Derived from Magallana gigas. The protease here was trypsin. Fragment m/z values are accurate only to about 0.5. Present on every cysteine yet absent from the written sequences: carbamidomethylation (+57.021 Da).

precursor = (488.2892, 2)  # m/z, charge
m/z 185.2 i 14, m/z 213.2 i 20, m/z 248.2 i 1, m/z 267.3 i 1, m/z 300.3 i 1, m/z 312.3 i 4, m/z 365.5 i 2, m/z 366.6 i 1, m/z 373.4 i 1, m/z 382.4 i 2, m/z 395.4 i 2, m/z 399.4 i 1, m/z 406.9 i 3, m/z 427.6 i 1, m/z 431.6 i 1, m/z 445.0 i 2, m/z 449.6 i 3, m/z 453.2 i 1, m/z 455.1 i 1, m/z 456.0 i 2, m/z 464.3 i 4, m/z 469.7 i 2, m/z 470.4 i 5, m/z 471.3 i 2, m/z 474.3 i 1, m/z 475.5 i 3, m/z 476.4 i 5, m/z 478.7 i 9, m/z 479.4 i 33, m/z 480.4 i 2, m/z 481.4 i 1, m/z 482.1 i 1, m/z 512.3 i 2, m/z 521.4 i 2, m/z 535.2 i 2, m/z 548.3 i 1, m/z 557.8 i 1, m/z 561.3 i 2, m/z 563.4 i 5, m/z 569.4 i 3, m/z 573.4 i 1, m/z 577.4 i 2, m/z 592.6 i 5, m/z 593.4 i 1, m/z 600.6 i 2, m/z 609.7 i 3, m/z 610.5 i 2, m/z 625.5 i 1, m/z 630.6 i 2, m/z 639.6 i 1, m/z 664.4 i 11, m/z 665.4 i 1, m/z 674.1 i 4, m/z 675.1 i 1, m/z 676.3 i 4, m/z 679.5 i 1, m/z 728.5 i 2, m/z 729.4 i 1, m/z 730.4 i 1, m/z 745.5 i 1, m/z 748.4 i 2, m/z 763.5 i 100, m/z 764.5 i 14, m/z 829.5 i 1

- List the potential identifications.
  IVSISEVTK - secure, 99%

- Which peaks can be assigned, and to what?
  185.2,a2
213.2,b2
382.4,y7++
395.4,b4-H2O
476.4,y4
479.4,prec-H2O++
563.4,y5
676.3,y6
763.5,y7
764.5,y7 iso1